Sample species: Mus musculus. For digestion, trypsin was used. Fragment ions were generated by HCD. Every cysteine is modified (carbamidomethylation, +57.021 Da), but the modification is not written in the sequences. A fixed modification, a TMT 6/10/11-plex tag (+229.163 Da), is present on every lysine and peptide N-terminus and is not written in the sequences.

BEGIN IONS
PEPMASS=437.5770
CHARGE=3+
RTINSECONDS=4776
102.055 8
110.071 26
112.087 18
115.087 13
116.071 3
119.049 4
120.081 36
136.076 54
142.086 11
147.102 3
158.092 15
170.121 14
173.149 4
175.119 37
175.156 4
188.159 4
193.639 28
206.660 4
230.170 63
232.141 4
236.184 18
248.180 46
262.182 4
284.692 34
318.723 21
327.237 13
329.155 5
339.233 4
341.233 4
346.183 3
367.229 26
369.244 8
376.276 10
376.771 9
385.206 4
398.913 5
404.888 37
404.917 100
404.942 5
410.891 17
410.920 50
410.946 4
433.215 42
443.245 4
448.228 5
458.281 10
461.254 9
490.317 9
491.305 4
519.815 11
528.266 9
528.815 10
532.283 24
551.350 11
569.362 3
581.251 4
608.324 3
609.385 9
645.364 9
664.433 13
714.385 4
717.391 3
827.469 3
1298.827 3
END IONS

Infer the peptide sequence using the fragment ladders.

Precursor record: m/z 437.5770 | charge 3+ | neutral mass 1309.709 Da.

y series, C-terminal residue first, counted from water plus a proton (19.018):
y1 175.119: +156.101 = R
y2 232.141: +57.022 = G
y3 346.183: +114.042 = N
y4 433.215: +87.032 = S
y5 532.283: +99.068 = V
y6 645.364: +113.081 = L/I
Final y -> MH+: 665.35 = a gap, not read here

What the steps support is (665.35 Da)LVSNGR; they leave the rest open. Each L may be isoleucine.

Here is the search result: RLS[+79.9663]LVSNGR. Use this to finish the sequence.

665.35 Da is [+229.1629]-RLS[+79.9663], whose residues add up to 665.346.
The peptide's calculated mass is 1309.707 Da.

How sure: 0.99
Peak identities: 112.087 imm. R-NH3 | 158.092 y(1)-NH3 | 175.119 y(1) | 193.639 b(1)²⁺ | 230.170 intact tag | 232.141 y(2) | 284.692 b(3)-H3PO4²⁺ | 329.155 y(3)-NH3 | 341.233 b(4)-H3PO4²⁺ | 346.183 y(3) | 404.917 parent-H3PO4³⁺ | 433.215 y(4) | 491.305 b(7)-H3PO4²⁺ | 519.815 b(8)-H3PO4²⁺ | 532.283 y(5) | 645.364 y(6) | 714.385 y(7)-H3PO4 | 827.469 y(8)-H3PO4